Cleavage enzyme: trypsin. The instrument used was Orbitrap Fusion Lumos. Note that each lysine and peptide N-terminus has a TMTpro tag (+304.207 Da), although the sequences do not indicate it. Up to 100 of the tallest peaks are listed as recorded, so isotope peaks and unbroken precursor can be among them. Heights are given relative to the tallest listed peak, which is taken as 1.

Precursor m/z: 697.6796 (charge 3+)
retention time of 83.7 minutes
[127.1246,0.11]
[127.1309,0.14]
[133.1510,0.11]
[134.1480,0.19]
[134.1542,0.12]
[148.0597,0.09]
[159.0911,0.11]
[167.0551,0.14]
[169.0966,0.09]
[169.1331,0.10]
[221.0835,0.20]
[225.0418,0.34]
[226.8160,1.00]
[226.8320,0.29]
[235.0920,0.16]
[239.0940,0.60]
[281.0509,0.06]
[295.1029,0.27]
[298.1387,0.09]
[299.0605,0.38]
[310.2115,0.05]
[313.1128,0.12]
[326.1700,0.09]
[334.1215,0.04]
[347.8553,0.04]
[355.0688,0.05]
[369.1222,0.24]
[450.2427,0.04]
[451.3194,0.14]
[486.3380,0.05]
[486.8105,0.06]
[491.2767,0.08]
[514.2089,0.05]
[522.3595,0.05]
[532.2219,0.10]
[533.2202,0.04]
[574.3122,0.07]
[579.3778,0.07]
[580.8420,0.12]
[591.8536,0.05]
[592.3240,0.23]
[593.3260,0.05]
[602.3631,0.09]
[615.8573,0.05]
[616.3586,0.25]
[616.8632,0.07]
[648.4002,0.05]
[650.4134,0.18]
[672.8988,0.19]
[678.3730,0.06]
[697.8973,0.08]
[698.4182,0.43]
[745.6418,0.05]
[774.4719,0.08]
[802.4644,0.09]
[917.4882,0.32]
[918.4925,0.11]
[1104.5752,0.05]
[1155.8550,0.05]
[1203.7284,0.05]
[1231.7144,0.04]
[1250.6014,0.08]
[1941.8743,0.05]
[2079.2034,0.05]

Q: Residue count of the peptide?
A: It contains 16 residues.

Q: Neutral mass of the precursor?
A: 2090.017 Da, calculated as (m/z − 1.00728) × 3.

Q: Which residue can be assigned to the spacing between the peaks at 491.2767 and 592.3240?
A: The gap amounts to 101.0473; the matching residue is threonine (T) at residue mass 101.0477.

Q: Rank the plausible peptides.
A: GETPIDWM(+15.99)PVLPAESE 99%

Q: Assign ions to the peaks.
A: 127.12 reporter ion; 127.13 reporter ion; 133.15 reporter ion; 134.15 reporter ion; 134.15 reporter ion; 148.06 y_1; 159.09 Imm-W; 235.09 y_2; 491.28 b_2; 514.21 y_5-H2O; 532.22 y_5; 533.22 y_5 13C; 574.31 b_3-H2O; 592.32 b_3; 593.33 b_3 13C; 802.46 b_5; 917.49 b_6; 918.49 b_6 13C; 1250.60 b_8

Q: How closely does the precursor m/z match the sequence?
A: The error is -1.6 ppm relative to the theoretical m/z of 697.6807.

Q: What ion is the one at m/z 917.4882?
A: You are looking at b_6 at m/z 917.4882, which corresponds to the first 6 residues (GETPID), charge 1+.

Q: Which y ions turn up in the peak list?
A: y1, y2 and y5.

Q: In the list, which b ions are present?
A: b2, b3, b5, b6 and b8.